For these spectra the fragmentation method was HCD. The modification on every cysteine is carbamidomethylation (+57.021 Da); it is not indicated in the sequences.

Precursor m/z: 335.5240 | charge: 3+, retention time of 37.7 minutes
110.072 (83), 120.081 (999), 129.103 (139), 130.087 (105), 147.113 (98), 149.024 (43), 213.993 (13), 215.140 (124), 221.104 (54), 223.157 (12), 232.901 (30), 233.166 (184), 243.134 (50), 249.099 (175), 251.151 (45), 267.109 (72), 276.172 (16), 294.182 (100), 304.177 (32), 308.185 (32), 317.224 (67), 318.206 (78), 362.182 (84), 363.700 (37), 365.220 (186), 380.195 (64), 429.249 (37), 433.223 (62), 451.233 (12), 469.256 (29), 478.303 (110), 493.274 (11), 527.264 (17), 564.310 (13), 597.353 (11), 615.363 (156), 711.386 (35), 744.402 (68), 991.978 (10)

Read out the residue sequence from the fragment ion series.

The precursor appears at m/z 335.5240 with charge 3+; its neutral mass is 1003.550 Da.

The y series is read from the C-terminus and starts from water plus a proton (19.018):
y1 147.113: +128.095 = K
y2 294.182: +147.069 = F
y3 365.220: +71.038 = A
y4 478.303: +113.083 = L/I
y5 615.363: +137.060 = H
y6 744.402: +129.039 = E
Taking the last y ion from MH+ leaves 260.16 = a gap (could be F + L/I, in either order)

The b-ion series, read from the N-terminus, with a start of 1.007 (one proton):
b(n) 527.264: +526.257 = a gap that this step does not resolve
b(n) 711.386: +184.122 = a gap (could be A + L/I, in either order)
What is left from the last b ion to MH+ less water: 275.16 = a gap (could be F + K, in either order)

What the steps support is [gap 260.16]EHLAFK; they leave the rest open. Leu and Ile weigh the same, so both are written L.

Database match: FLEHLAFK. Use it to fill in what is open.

FL weighs 260.152, for the gap of 260.16.
Its calculated mass is 1003.549 Da, and the precursor gives 1003.550.

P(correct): 0.99
Annotation:
147.11,y1
294.18,y2
365.22,y3
478.30,y4
615.36,y5
308.19,y5++
744.40,y6
429.25,y7++
527.26,b4
711.39,b6
129.10,y1-H2O
130.09,y1-NH3
276.17,y2-H2O
363.70,y6-H2O++
233.17,a2
215.14,int. LE-CO
223.16,int. HL-CO
243.13,int. LE
249.10,int. EH-H2O
251.15,int. HL
267.11,int. EH
362.18,int. LEH-H2O
380.20,int. LEH
451.23,int. EHLA
469.26,int. HLAF
110.07,imm. H
120.08,imm. F